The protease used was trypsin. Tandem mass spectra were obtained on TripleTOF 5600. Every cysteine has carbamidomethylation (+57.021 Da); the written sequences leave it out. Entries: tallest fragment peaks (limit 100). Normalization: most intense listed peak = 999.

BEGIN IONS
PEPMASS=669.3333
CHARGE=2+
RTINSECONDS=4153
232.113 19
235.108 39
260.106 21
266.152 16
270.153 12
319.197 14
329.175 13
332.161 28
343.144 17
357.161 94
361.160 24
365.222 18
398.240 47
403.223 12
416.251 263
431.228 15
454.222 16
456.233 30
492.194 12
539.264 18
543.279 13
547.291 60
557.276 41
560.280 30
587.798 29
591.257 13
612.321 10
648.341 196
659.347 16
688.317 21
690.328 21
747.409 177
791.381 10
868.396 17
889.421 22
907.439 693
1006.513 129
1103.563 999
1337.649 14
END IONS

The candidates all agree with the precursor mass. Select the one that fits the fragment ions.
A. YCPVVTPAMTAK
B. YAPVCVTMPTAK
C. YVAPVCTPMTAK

B, sequence YAPVCVTMPTAK.

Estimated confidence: confident, 99%
Assignments: y3 319.197, y4 416.251, y5 547.291, y6 648.341, y7 747.409, y8 907.439, y8^2 454.222, y9 1006.513, y10 1103.563, y11^2 587.798, b2 235.108, b3 332.161, b4 431.228, b5 591.257, b6 690.328, b7 791.381, y4-H2O 398.240, y8-H2O 889.421, y10-H2O^2 543.279, VC-CO internal 232.113, VC internal 260.106, PVC internal 357.161, CVTM internal 492.194, PVCVT internal 557.276, PVCVTM internal 688.317